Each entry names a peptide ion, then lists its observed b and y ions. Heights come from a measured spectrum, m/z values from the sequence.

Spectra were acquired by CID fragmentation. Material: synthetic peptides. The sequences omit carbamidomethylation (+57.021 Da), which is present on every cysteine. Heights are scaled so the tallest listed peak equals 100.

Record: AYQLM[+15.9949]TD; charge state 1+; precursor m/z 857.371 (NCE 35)
363.166 : 13 = b(3)
382.128 : 9 = y(3)
476.250 : 20 = b(4)
495.212 : 21 = y(4)
623.286 : 100 = b(5)
724.333 : 49 = b(6)

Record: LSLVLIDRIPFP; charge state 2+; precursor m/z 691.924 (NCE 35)
263.139 : 3 = y(2)
314.207 : 1 = b(3)
360.192 : 38 = y(3)
413.276 : 6 = b(4)
473.276 : 11 = y(4)
512.332 : 1 = b(9)(2+)
526.360 : 6 = b(5)
560.858 : 3 = b(10)(2+)
591.866 : 1 = y(10)(2+)
629.377 : 4 = y(5)
634.392 : 32 = b(11)(2+)
635.382 : 8 = y(11)(2+)
639.444 : 6 = b(6)
744.404 : 13 = y(6)
754.471 : 3 = b(7)
857.488 : 15 = y(7)
910.572 : 9 = b(8)
970.572 : 13 = y(8)
1023.656 : 100 = b(9)
1069.641 : 3 = y(9)
1120.709 : 4 = b(10)
1267.777 : 19 = b(11)

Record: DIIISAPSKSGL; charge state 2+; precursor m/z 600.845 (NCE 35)
189.123 : 2 = y(2)
229.118 : 14 = b(2)
276.155 : 4 = y(3)
342.202 : 47 = b(3)
404.250 : 2 = y(4)
430.248 : 3 = y(9)(2+)
455.286 : 39 = b(4)
463.271 : 1 = b(9)(2+)
486.790 : 20 = y(10)(2+)
491.282 : 4 = y(5)
506.787 : 2 = b(10)(2+)
535.298 : 19 = b(11)(2+)
542.318 : 29 = b(5)
543.332 : 15 = y(11)(2+)
588.335 : 100 = y(6)
613.356 : 23 = b(6)
659.372 : 38 = y(7)
710.408 : 2 = b(7)
746.404 : 87 = y(8)
797.440 : 2 = b(8)
859.488 : 46 = y(9)
925.535 : 8 = b(9)
972.572 : 11 = y(10)
1012.567 : 12 = b(10)
1069.589 : 20 = b(11)

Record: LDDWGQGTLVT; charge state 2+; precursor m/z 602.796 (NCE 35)
219.134 : 15 = y(2)
229.118 : 3 = b(2)
332.218 : 8 = y(3)
344.145 : 10 = b(3)
433.266 : 8 = y(4)
490.287 : 74 = y(5)
530.225 : 69 = b(4)
587.246 : 23 = b(5)
618.346 : 10 = y(6)
675.367 : 56 = y(7)
715.305 : 100 = b(6)
772.326 : 8 = b(7)
861.446 : 8 = y(8)
873.374 : 23 = b(8)
986.458 : 92 = b(9)
1085.526 : 67 = b(10)

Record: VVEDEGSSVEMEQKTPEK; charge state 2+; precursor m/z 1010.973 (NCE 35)
328.187 : 4 = b(3)
373.208 : 81 = y(3)
443.214 : 7 = b(4)
474.256 : 51 = y(4)
560.271 : 10 = y(9)(2+)
572.256 : 13 = b(5)
602.351 : 19 = y(5)
609.805 : 3 = y(10)(2+)
629.278 : 10 = b(6)
653.321 : 13 = y(11)(2+)
716.310 : 16 = b(7)
725.348 : 30 = y(13)(2+)
730.409 : 30 = y(6)
774.348 : 6 = b(14)(2+)
789.869 : 81 = y(14)(2+)
803.342 : 4 = b(8)
847.383 : 67 = y(15)(2+)
859.452 : 39 = y(7)
873.399 : 3 = b(16)(2+)
902.410 : 55 = b(9)
911.904 : 76 = y(16)(2+)
937.920 : 18 = b(17)(2+)
961.438 : 39 = y(17)(2+)
990.492 : 84 = y(8)
1031.453 : 13 = b(10)
1119.535 : 100 = y(9)
1162.493 : 1 = b(11)
1218.604 : 39 = y(10)
1291.536 : 15 = b(12)
1305.635 : 43 = y(11)
1392.667 : 34 = y(12)
1419.594 : 15 = b(13)
1449.689 : 67 = y(13)
1547.689 : 15 = b(14)
1578.732 : 6 = y(14)
1648.737 : 88 = b(15)
1693.759 : 10 = y(15)
1822.801 : 3 = y(16)
1874.832 : 6 = b(17)

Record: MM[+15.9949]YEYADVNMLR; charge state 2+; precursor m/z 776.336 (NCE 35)
279.083 : 19 = b(2)
288.203 : 5 = y(2)
419.243 : 7 = y(3)
442.146 : 14 = b(3)
533.286 : 43 = y(4)
571.189 : 32 = b(4)
632.355 : 22 = y(5)
637.298 : 3 = y(10)(2+)
710.815 : 15 = y(11)(2+)
734.252 : 27 = b(5)
747.382 : 49 = y(6)
805.290 : 15 = b(6)
818.419 : 73 = y(7)
920.316 : 13 = b(7)
981.482 : 77 = y(8)
1019.385 : 19 = b(8)
1110.525 : 37 = y(9)
1133.428 : 5 = b(9)
1264.468 : 7 = b(10)
1273.588 : 100 = y(10)
1377.552 : 7 = b(11)

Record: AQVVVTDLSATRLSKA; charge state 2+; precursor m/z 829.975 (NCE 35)
299.171 : 21 = b(3)
305.182 : 6 = y(3)
398.240 : 34 = b(4)
417.246 : 1 = y(8)(2+)
418.266 : 8 = y(4)
473.788 : 2 = y(9)(2+)
497.308 : 23 = b(5)
531.301 : 1 = y(10)(2+)
574.367 : 18 = y(5)
581.825 : 7 = y(11)(2+)
598.356 : 11 = b(6)
621.346 : 3 = b(12)(2+)
631.359 : 23 = y(12)(2+)
675.415 : 27 = y(6)
677.888 : 4 = b(13)(2+)
680.893 : 30 = y(13)(2+)
713.383 : 25 = b(7)
721.404 : 14 = b(14)(2+)
730.428 : 13 = y(14)(2+)
746.452 : 43 = y(7)
785.452 : 32 = b(15)(2+)
794.457 : 32 = y(15)(2+)
833.484 : 5 = y(8)
913.499 : 10 = b(9)
946.568 : 92 = y(9)
984.536 : 6 = b(10)
1061.595 : 44 = y(10)
1085.584 : 7 = b(11)
1162.643 : 100 = y(11)
1241.685 : 24 = b(12)
1261.711 : 61 = y(12)
1354.769 : 30 = b(13)
1360.779 : 35 = y(13)
1441.801 : 32 = b(14)
1459.848 : 2 = y(14)

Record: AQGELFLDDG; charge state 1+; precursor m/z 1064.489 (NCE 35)
386.167 : 2 = b(4)
419.177 : 5 = y(4)
499.251 : 13 = b(5)
566.246 : 22 = y(5)
646.320 : 42 = b(6)
679.330 : 22 = y(6)
759.404 : 60 = b(7)
808.372 : 4 = y(7)
865.394 : 29 = y(8)
874.430 : 81 = b(8)
989.457 : 100 = b(9)
993.452 : 2 = y(9)

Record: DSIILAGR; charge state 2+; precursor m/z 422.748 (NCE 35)
175.119 : 5 = y(1)
203.066 : 9 = b(2)
232.140 : 20 = y(2)
265.176 : 1 = y(5)(2+)
303.178 : 44 = y(3)
316.150 : 44 = b(3)
321.719 : 17 = y(6)(2+)
416.262 : 70 = y(4)
429.234 : 13 = b(4)
529.346 : 100 = y(5)
542.318 : 29 = b(5)
613.356 : 17 = b(6)
642.430 : 18 = y(6)
670.377 : 1 = b(7)

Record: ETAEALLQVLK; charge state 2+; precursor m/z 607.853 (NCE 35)
231.098 : 4 = b(2)
260.197 : 15 = y(2)
302.135 : 2 = b(3)
359.265 : 23 = y(3)
431.177 : 6 = b(4)
457.289 : 3 = y(8)(2+)
487.324 : 71 = y(4)
492.808 : 8 = y(9)(2+)
502.214 : 6 = b(5)
600.408 : 100 = y(5)
615.298 : 3 = b(6)
713.492 : 62 = y(6)
728.383 : 16 = b(7)
784.529 : 60 = y(7)
856.441 : 7 = b(8)
913.572 : 13 = y(8)
955.509 : 9 = b(9)
984.609 : 19 = y(9)
1068.594 : 19 = b(10)

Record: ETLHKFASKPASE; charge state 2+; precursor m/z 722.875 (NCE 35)
235.092 : 9 = y(2)
306.130 : 6 = y(3)
403.182 : 80 = y(4)
418.711 : 3 = y(8)(2+)
481.241 : 20 = b(4)
482.759 : 3 = y(9)(2+)
531.277 : 23 = y(5)
551.288 : 37 = y(10)(2+)
570.314 : 6 = b(10)(2+)
605.833 : 40 = b(11)(2+)
607.830 : 40 = y(11)(2+)
609.336 : 34 = b(5)
618.309 : 31 = y(6)
649.349 : 37 = b(12)(2+)
658.354 : 57 = y(12)(2+)
689.346 : 37 = y(7)
756.404 : 9 = b(6)
827.441 : 34 = b(7)
836.415 : 100 = y(8)
914.473 : 17 = b(8)
964.510 : 43 = y(9)
1042.568 : 89 = b(9)
1101.569 : 9 = y(10)

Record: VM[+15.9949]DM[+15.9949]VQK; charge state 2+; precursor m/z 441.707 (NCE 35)
147.113 : 10 = y(1)
247.111 : 13 = b(2)
275.171 : 6 = y(2)
318.655 : 1 = y(5)(2+)
362.138 : 9 = b(3)
374.240 : 5 = y(3)
392.172 : 26 = y(6)(2+)
509.173 : 5 = b(4)
521.275 : 8 = y(4)
608.242 : 12 = b(5)
636.302 : 100 = y(5)
736.300 : 26 = b(6)
783.338 : 18 = y(6)

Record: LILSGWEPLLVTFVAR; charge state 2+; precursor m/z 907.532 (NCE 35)
340.259 : 1 = b(3)
345.224 : 2 = y(3)
427.292 : 6 = b(4)
459.792 : 2 = y(8)(2+)
484.313 : 3 = b(5)
492.293 : 5 = y(4)
508.319 : 2 = y(9)(2+)
572.840 : 4 = y(10)(2+)
593.341 : 17 = y(5)
670.392 : 12 = b(6)
692.409 : 17 = y(6)
694.390 : 1 = y(12)(2+)
737.906 : 6 = y(13)(2+)
794.448 : 29 = y(14)(2+)
799.435 : 31 = b(7)
805.493 : 5 = y(7)
850.990 : 37 = y(15)(2+)
896.488 : 2 = b(8)
918.577 : 2 = y(8)
1009.572 : 3 = b(9)
1015.630 : 100 = y(9)
1122.656 : 8 = b(10)
1144.672 : 46 = y(10)
1221.724 : 9 = b(11)
1322.772 : 3 = b(12)
1330.752 : 17 = y(11)
1387.773 : 23 = y(12)
1474.805 : 12 = y(13)
1568.909 : 3 = b(14)
1587.889 : 3 = y(14)
1639.946 : 2 = b(15)